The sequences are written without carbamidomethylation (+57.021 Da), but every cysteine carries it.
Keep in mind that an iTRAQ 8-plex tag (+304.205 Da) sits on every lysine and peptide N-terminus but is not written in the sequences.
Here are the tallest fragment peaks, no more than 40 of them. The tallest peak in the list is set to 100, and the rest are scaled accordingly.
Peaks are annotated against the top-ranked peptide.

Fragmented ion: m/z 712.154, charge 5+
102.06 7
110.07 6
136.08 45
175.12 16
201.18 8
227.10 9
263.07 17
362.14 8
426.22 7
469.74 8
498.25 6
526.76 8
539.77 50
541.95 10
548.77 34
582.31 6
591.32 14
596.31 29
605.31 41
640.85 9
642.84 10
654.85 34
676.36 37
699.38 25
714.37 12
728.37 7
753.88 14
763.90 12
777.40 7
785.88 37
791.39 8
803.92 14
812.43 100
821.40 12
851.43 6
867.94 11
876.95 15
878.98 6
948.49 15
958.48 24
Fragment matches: 812.43 y14++; 539.77 b7-H2O++; 136.08 immonium Y; 605.31 b8++; 785.88 b11++; 676.36 y6; 548.77 b7++; 654.85 b9++; 596.31 b8-H2O++; 699.38 y12++; 958.48 y16++; 263.07 internal-M(+15.99)D; 175.12 y1; 876.95 y15++; 803.92 y14-NH3++; 714.37 b3; 821.40 b12++; 763.90 y13++; 867.94 y15-H2O++; 642.84 y11++; 541.95 y14+++; 227.10 internal-EP; 469.74 b5++; 362.14 internal-VM(+15.99)D; 791.39 y7; 102.06 immonium E; 728.37 b10++; 426.22 b4++; 498.25 b6++; 851.43 b4; 110.07 immonium H
Best candidate: FFDHSGTLVM(+15.99)DAYEPEISRLHDSLATER - 0.99
Modified residues: oxidation on M10; Cleavages seen: 18 of 27; Source protein: Signal peptidase complex subunit 2 (Spcs2, D3ZD11); Protein positions: 196-223; Precursor neutral mass: 3555.734 Da; Order taken from the database: F1-D3, S18-H21, S23-E27

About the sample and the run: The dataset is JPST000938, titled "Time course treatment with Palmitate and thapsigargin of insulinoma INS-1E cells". Sample: Rattus rattus. Sample conditions: material: INS-1E insulinoma cells; strain: INS-1E. Enzyme used for proteolysis: trypsin. Instrument: LTQ Orbitrap Velos, HCD.